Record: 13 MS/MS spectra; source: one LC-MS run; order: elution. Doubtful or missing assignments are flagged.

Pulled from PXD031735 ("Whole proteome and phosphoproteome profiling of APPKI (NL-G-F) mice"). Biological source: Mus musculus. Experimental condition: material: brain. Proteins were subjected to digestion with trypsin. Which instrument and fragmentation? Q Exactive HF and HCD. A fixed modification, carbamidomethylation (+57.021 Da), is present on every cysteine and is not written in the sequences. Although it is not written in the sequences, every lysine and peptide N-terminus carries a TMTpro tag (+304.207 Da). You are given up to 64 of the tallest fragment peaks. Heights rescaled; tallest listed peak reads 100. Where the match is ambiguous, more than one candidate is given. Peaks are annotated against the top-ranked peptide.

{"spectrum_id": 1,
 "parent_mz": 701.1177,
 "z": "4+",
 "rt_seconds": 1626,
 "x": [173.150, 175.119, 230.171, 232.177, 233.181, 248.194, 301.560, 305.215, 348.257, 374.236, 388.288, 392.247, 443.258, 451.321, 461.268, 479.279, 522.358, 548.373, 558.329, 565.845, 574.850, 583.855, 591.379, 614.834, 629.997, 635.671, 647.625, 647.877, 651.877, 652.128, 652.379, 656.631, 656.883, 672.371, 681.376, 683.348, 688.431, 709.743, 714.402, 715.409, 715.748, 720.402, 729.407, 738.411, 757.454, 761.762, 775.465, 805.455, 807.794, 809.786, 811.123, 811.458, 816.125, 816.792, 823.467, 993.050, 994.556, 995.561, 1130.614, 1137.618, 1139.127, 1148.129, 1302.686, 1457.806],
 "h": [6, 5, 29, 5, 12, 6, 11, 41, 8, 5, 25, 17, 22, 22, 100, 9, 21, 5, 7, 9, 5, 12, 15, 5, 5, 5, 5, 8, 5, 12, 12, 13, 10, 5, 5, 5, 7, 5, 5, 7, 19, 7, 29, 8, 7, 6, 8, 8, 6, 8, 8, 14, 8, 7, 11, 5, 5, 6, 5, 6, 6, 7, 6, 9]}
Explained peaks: intact tag 305.215, b1 392.247, y1 451.321, b2-H2O 461.268, b2 479.279, y2 522.358, b6-H3PO4 2+ 574.850, y3-H3PO4 591.379, b6-H2O 2+ 614.834, b7 2+ 672.371, y12-H3PO4 2+ 729.407, y5-H3PO4 775.465, y13 2+ 994.556, y12-H3PO4 1457.806
Top candidate: SSPAS[Phospho]KPGSTPSRPSS[Phospho]AK (70%); or SS[Phospho]PASKPGSTPSRPSS[Phospho]AK (10%); or SSPAS[Phospho]KPGSTPSRPS[Phospho]SAK (5%)

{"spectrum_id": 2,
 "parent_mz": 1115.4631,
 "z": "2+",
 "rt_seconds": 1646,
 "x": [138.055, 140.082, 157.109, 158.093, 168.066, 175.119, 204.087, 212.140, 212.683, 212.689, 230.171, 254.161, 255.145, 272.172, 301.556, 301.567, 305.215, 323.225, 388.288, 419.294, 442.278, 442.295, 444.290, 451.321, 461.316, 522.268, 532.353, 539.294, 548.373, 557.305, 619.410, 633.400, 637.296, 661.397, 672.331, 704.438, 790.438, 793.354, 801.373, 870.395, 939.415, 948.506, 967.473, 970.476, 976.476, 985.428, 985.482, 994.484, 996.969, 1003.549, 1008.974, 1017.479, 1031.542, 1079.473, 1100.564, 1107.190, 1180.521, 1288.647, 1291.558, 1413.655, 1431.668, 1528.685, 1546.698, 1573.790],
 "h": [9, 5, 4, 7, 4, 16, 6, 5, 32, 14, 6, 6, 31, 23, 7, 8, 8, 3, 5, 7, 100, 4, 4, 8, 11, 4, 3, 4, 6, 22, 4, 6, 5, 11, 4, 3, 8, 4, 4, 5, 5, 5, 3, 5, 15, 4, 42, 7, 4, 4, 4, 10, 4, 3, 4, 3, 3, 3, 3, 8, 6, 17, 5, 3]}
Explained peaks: y1-H2O 157.109, y1-NH3 158.093, y1 175.119, y2-H2O 254.161, y2-NH3 255.145, y2 272.172, intact tag 305.215, y4 442.278, b1 461.316, b2 532.353, y5-H2O 539.294, y5 557.305, a3 633.400, b3 661.397, y6 672.331, b4 790.438, y7 801.373, y8-H3PO4 870.395, b6 948.506, b7-CH4SO 1031.542
Top candidate: RAEETGM[Oxidation]S[Phospho]S[Phospho]EDDGLPR (90%); or RAEET[Phospho]GM[Oxidation]SS[Phospho]EDDGLPR (5%)
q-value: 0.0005

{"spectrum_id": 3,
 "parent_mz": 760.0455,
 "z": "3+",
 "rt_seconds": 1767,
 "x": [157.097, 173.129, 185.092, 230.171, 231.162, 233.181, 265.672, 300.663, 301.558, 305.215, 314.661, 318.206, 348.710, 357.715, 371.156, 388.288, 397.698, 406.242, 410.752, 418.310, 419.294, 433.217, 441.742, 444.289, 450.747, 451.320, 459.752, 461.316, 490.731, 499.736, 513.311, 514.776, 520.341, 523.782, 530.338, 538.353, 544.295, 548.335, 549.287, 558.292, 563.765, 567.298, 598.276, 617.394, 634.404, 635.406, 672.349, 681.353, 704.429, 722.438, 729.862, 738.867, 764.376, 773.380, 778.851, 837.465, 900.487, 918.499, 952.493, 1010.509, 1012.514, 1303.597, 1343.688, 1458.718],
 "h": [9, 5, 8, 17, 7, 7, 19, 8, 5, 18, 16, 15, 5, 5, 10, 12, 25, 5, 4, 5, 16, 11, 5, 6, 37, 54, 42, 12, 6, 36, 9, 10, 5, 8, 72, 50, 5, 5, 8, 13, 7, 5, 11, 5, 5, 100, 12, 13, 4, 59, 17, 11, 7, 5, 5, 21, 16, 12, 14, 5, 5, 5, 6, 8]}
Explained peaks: int. PS-CO 157.097, int. PS 185.092, b1 2+ 231.162, b2-H3PO4 2+ 265.672, intact tag 305.215, b2 2+ 314.661, y3 2+ 318.206, b4-H3PO4 2+ 357.715, int. PSAD 371.156, b4-H2O 2+ 397.698, b5-H2O 2+ 433.217, b6-H3PO4 2+ 450.747, y1 451.320, b1 461.316, b6-H2O 2+ 490.731, b6 2+ 499.736, b7-H3PO4 2+ 514.776, y2-H2O 520.341, b2-H3PO4 530.338, y2 538.353, b8-H3PO4 2+ 558.292, b7 2+ 563.765, b8-H2O 2+ 598.276, y3-H2O 617.394, y3 635.406, b10-H3PO4 2+ 672.349, y4-H2O 704.429, y4 722.438, b11-H3PO4 2+ 729.862, b12-H3PO4 2+ 773.380, b11 2+ 778.851, y5 837.465, b6-H3PO4 900.487, y6 952.493, b10-H3PO4 1343.688, b11-H3PO4 1458.718
Top candidate: RS[Phospho]PSADQSLDDSPSK (99%)
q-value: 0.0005

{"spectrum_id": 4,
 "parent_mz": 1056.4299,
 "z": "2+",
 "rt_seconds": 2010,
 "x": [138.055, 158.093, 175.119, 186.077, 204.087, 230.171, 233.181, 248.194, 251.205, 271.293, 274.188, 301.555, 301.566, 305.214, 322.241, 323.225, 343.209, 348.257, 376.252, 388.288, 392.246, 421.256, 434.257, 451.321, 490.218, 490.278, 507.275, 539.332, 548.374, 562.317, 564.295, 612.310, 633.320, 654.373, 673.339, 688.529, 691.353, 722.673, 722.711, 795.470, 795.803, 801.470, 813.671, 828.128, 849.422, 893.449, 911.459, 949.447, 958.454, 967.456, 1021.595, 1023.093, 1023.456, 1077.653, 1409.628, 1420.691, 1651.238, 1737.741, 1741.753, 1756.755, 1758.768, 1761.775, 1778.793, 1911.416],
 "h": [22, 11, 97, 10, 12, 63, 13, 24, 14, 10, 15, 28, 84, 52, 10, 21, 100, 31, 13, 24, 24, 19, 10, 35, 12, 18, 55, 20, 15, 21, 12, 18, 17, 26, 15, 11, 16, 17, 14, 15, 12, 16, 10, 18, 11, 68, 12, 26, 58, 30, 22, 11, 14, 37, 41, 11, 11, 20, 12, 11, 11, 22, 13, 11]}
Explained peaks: y1-NH3 158.093, y1 175.119, y2 274.188, intact tag 305.214, b1 392.246, y3 421.256, y4-H3PO4 490.278, b2 507.275, b3 564.295, b4-H3PO4 633.320, y6-H3PO4 691.353, y8-H3PO4 893.449, b8-H3PO4 1023.456
Top candidate: SDGS[Phospho]TSSDTTSNS[Phospho]FVR (60%); or SDGST[Phospho]SSDTTSNS[Phospho]FVR (15%); or SDGSTS[Phospho]SDTTSNS[Phospho]FVR (15%); or SDGSTSS[Phospho]DTTSNS[Phospho]FVR (5%)

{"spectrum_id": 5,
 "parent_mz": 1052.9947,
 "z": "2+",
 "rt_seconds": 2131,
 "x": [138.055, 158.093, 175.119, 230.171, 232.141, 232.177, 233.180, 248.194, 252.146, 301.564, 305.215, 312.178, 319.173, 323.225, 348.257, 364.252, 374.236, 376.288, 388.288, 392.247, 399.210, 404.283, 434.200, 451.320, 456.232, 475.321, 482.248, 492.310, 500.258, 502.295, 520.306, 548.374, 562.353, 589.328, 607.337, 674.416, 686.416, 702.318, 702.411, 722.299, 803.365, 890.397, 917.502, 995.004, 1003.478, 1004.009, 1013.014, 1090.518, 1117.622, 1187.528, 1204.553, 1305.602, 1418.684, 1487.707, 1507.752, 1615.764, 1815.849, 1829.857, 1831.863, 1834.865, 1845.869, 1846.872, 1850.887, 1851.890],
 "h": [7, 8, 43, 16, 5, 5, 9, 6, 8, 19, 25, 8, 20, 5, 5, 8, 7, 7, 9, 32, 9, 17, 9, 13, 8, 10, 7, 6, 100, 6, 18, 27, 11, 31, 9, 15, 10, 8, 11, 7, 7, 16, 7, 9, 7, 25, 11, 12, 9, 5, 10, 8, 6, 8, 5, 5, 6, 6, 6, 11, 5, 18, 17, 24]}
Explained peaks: y1-NH3 158.093, y1 175.119, intact tag 305.215, y2 312.178, a1 364.252, b1 392.247, y3 399.210, y4-H2O 482.248, a2 492.310, y4 500.258, b2-H2O 502.295, b2 520.306, b3-H3PO4 589.328, y6 702.318, b4-H3PO4 702.411, y7 803.365, y8 890.397, b6-H3PO4 917.502, y9 1003.478, p-H3PO4 2+ 1004.009, y10 1090.518, b8-H3PO4 1117.622, y11-NH3 1187.528, y11 1204.553, y12 1305.602, y13 1418.684, y14-H3PO4 1487.707, b12-H3PO4 1507.752, y15-H3PO4 1615.764
Top candidate: SQS[Phospho]LTNSLSTSDTSHR (95%)
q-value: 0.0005

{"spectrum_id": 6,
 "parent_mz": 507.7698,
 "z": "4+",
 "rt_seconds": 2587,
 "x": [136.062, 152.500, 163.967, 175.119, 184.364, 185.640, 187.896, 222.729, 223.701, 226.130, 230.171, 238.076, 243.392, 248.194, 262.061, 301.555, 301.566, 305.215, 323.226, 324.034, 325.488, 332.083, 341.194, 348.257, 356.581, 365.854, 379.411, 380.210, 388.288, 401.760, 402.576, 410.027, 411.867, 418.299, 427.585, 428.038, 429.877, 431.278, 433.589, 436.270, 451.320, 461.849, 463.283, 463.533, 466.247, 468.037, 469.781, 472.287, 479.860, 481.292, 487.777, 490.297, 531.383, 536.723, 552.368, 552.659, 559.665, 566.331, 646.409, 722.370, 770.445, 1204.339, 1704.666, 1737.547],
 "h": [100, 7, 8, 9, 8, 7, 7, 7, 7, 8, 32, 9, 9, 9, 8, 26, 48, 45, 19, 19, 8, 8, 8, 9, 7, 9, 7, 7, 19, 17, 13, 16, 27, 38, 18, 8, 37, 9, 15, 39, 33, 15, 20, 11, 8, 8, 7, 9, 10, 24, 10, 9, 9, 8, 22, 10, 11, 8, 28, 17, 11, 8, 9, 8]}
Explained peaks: intact tag 305.215, int. PSR 341.194, b4 2+ 401.760, b1 418.299, b5-H3PO4 2+ 436.270, y1 451.320, y6-H3PO4 2+ 481.292, b2 531.383, y2 552.368, b3 646.409
Top candidate: LLDRS[Phospho]PSRS[Phospho]TK (60%); or LLDRS[Phospho]PS[Phospho]RSTK (35%)

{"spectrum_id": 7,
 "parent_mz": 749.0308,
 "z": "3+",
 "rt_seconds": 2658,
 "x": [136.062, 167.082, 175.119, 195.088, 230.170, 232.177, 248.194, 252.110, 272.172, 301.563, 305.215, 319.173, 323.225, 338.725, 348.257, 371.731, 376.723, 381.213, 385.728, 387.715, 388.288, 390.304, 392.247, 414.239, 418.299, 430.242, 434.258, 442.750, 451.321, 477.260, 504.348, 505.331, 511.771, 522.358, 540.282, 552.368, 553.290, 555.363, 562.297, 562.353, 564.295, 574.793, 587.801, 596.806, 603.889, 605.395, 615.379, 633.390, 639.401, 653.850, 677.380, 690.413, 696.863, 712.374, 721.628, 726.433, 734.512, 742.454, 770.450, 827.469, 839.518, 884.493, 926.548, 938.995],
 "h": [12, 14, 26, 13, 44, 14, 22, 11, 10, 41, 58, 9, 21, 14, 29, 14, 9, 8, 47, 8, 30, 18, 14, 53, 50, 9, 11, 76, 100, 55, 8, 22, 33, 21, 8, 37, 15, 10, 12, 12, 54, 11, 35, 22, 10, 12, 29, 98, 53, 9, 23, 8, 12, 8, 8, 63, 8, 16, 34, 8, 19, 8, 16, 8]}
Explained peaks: int. HG 195.088, int. HGG 252.110, intact tag 305.215, b4-H2O 2+ 376.723, b4 2+ 385.728, a1 390.304, b5 2+ 414.239, b1 418.299, b6 2+ 442.750, y1 451.321, b7-H3PO4 2+ 477.260, b2 505.331, y2 552.368, a3 605.395, b3-H2O 615.379, b3 633.390, y3 639.401, y4 726.433, a4 742.454, b4 770.450, b5 827.469, y5 839.518, b6 884.493, y6 926.548
Top candidate: ISQHGGS[Phospho]S[Phospho]TSLSSTK (50%); or ISQHGGS[Phospho]ST[Phospho]SLSSTK (40%)

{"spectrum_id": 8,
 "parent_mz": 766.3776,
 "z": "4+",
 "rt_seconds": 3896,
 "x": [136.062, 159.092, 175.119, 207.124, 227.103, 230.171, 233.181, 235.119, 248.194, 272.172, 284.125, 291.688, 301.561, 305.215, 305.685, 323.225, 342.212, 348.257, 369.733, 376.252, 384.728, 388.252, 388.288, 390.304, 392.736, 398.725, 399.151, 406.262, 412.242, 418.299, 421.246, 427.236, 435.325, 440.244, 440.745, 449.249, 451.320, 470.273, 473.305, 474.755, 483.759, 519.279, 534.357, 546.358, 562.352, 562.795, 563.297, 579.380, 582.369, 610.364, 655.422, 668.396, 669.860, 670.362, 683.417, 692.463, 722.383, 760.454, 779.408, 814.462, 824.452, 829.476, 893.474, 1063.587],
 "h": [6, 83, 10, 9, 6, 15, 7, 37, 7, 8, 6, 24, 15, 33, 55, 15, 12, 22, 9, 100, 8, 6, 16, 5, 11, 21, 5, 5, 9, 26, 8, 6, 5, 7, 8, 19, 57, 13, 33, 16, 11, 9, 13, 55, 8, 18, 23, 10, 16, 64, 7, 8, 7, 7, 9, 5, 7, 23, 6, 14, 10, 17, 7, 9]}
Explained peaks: int. PAD 284.125, intact tag 305.215, b3 2+ 342.212, a1 390.304, b4 2+ 392.736, int. PADD 399.151, b5-H2O 2+ 412.242, b1 418.299, b5 2+ 421.246, y1 451.320, b2 546.358, y2-NH3 562.352, y2 579.380, a3 655.422, b3 683.417, y3 692.463, b5-NH3 824.452
Top candidate: LQHTGPADDGATRS[Phospho]PS[Phospho]IDSIQK (25%); or LQHTGPADDGAT[Phospho]RS[Phospho]PSIDSIQK (20%); or LQHTGPADDGATRS[Phospho]PSIDS[Phospho]IQK (20%); or LQHTGPADDGATRSPS[Phospho]IDS[Phospho]IQK (5%); or none of these (30%)

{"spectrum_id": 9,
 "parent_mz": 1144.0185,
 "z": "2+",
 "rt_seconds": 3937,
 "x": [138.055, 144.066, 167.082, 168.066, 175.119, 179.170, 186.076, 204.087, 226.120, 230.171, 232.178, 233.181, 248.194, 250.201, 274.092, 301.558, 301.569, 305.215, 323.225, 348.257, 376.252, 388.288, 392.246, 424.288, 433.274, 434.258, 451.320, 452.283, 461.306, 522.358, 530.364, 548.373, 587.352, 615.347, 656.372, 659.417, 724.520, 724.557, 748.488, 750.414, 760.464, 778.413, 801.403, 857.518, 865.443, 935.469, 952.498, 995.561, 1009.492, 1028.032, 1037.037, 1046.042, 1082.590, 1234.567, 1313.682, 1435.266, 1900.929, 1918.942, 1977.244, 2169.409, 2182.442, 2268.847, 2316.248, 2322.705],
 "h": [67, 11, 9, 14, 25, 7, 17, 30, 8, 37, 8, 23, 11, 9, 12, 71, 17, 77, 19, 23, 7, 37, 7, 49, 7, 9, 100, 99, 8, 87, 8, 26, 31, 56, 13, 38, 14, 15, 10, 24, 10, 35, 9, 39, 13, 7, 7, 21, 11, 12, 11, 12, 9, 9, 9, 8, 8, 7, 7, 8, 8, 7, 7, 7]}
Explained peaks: intact tag 305.215, a1 424.288, y1 451.320, b1 452.283, y2 522.358, a2 587.352, b2 615.347, y3 659.417, a3 750.414, y4 760.464, b3 778.413, y5 857.518, b4 865.443, b6 1009.492
Top candidate: FYYSSGSS[Phospho]S[Phospho]PTHAK (45%); or FYYSSGS[Phospho]SS[Phospho]PTHAK (30%); or FYYSS[Phospho]GSSS[Phospho]PTHAK (10%); or FYYSSGS[Phospho]S[Phospho]SPTHAK (5%)

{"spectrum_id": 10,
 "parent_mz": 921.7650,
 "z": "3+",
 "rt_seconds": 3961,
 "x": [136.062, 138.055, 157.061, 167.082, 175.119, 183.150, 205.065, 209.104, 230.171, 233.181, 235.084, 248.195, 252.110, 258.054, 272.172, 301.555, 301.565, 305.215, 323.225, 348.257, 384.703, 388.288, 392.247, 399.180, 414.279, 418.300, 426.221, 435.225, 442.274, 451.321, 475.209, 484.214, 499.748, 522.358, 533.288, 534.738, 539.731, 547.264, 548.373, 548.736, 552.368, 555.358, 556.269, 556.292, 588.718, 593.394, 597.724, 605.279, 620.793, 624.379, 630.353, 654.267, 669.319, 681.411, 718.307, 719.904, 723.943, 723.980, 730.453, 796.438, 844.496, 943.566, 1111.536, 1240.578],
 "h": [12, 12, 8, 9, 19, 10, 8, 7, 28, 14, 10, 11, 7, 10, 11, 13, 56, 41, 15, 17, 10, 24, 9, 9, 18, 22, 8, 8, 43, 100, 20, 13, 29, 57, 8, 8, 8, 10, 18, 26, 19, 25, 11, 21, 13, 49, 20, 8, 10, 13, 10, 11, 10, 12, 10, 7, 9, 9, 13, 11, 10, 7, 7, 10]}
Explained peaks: intact tag 305.215, a1 414.279, b1 442.274, y1 451.321, y2 522.358, b2 555.358, y3 593.394, b3-H3PO4 624.379, b10-H3PO4 2+ 718.307, y11-H2O 2+ 719.904, y4 730.453, y5 844.496, y6 943.566
Top candidate: HLS[Phospho]STS[Phospho]DDEPLSSVNHAAK (20%); or HLS[Phospho]S[Phospho]TSDDEPLSSVNHAAK (15%); or HLSS[Phospho]TS[Phospho]DDEPLSSVNHAAK (10%); or HLS[Phospho]ST[Phospho]SDDEPLSSVNHAAK (10%); or none of these (45%)

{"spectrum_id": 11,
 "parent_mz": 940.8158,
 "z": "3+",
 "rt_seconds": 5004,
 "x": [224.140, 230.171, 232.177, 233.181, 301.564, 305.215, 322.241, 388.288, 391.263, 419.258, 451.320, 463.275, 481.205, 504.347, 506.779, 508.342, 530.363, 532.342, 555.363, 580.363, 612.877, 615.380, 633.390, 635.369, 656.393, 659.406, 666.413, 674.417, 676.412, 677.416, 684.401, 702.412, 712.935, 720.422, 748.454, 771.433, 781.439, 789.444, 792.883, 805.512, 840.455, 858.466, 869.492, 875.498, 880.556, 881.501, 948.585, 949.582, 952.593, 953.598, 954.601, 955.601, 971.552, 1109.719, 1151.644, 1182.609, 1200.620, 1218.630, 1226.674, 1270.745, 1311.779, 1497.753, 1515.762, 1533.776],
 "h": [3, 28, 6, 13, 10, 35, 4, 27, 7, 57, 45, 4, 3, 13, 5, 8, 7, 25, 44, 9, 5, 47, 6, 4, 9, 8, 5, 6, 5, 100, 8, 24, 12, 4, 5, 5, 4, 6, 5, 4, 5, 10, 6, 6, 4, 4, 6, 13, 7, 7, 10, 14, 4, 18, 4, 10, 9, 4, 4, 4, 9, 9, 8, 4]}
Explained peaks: intact tag 305.215, a1 391.263, b1 419.258, y1 451.320, a2 504.347, int. KP 530.363, b2 532.342, y4 2+ 555.363, y2 580.363, y5 2+ 612.877, b3-H2O 615.380, b3 633.390, int. SDK 635.369, y6 2+ 656.393, y3-H2O 659.406, y3 677.416, b4-H2O 702.412, y7 2+ 712.935, b4 720.422, int. ISDK 748.454, b5-H3PO4 789.444, y10-NH3 2+ 875.498, y4 1109.719, y6 1311.779
Top candidate: NLTSS[Phospho]S[Phospho]LNDISDKPEK (95%)
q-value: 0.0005

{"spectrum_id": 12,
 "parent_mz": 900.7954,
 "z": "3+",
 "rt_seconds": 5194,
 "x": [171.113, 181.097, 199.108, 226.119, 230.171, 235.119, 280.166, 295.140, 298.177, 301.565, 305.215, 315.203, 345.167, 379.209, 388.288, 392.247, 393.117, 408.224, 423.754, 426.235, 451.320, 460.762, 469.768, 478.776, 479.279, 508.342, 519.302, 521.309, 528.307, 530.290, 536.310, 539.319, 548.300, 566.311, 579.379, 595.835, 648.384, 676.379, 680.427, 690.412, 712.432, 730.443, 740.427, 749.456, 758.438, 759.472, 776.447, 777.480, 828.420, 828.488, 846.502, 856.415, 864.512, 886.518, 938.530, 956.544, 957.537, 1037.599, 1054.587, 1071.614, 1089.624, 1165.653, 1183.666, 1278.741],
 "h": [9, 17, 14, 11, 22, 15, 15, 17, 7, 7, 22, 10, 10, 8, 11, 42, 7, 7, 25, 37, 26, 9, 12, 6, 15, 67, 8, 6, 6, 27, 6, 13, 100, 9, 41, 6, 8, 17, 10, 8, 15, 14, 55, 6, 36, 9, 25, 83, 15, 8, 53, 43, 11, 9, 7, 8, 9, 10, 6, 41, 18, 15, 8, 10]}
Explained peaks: int. PT-CO 171.113, int. PT-H2O 181.097, int. PT 199.108, int. PQ 226.119, int. HP 235.119, int. PTV-H2O 280.166, int. PTV 298.177, intact tag 305.215, int. QLH 379.209, b1 392.247, int. PQS[Phospho] 393.117, y6-H3PO4 2+ 423.754, int. PTVQ 426.235, y1 451.320, b2 479.279, y2 508.342, y8-H3PO4 2+ 536.310, int. PTVQL 539.319, b3-H3PO4 548.300, y3 579.379, int. PTVQLH 676.379, y4 680.427, b5-H3PO4 758.438, y5-H2O 759.472, y5 777.480, a5 828.420, y6-H3PO4 846.502, b5 856.415, b7-H3PO4 956.544, y8-H3PO4 1071.614, b9-H3PO4 1183.666
Top candidate: SSS[Phospho]PLPTVQLHPQS[Phospho]PTAGK (95%)

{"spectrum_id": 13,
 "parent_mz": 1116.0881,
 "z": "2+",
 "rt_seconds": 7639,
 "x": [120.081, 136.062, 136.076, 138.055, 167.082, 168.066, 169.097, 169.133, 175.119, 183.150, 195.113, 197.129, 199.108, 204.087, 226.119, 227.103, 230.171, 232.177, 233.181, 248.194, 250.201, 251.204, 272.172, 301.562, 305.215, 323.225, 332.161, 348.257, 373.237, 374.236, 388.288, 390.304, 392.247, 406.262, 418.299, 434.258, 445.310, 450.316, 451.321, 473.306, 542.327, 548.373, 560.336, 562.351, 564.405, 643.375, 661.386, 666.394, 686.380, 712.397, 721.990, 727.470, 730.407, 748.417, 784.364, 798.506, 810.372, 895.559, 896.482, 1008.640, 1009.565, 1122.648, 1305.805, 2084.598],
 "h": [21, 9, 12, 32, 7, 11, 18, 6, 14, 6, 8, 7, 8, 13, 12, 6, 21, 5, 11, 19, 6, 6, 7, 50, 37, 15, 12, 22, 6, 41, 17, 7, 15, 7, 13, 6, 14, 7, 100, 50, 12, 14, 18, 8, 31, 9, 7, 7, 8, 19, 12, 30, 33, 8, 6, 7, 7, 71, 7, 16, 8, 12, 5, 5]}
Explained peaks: imm Y 136.076, intact tag 305.215, int. PAY 332.161, y1 451.321, b2-H3PO4 473.306, b3-H3PO4 560.336, y2 564.405, b4-H3PO4 661.386, y3 727.470, y4 798.506, y5 895.559, y6 1008.640, y9 1305.805
Top candidate: S[Phospho]VSTS[Phospho]PSILPAYLK (40%); or SVS[Phospho]TS[Phospho]PSILPAYLK (25%); or S[Phospho]VSTSPS[Phospho]ILPAYLK (15%); or SVS[Phospho]TSPS[Phospho]ILPAYLK (5%)